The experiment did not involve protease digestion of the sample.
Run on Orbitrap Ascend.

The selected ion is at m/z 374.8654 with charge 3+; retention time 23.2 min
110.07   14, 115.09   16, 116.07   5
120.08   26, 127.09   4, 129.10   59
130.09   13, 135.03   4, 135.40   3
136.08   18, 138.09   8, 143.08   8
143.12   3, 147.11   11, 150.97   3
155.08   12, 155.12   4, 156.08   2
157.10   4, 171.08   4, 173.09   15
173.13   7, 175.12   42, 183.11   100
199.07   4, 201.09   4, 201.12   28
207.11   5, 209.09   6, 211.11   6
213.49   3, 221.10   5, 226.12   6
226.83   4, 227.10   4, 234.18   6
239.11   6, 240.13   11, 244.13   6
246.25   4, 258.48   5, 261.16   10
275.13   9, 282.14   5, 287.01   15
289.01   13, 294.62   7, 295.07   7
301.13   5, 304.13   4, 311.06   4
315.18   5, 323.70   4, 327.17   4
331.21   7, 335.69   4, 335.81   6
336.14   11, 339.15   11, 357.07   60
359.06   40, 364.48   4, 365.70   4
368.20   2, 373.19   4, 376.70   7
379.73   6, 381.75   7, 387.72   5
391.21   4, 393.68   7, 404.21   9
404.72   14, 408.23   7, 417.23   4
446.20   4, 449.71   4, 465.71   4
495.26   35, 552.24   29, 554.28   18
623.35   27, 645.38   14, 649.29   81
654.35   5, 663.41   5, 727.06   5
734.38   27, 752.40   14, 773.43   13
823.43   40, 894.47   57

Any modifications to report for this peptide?
No, nothing to report.

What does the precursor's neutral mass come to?
The value is 1121.574 Da, the product of (m/z − 1.00728) and 3.

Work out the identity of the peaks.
{"imm. F": 120.08, "y(1)-H2O": 129.10, "y(1)-NH3": 130.09, "y(1)": 147.11, "a(2)": 201.12, "b(2)-H2O": 211.11, "y(2)-NH3": 244.13, "y(2)": 261.16, "b(3)-H2O": 282.14, "y(6)++": 376.70, "y(3)": 408.23, "y(4)": 495.26, "y(5)": 623.35, "y(6)-H2O": 734.38, "y(6)": 752.40, "y(7)": 823.43, "y(8)": 894.47}

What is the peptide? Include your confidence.
EVAAEKSFNK
How sure: high, 99%
Competing matches: none close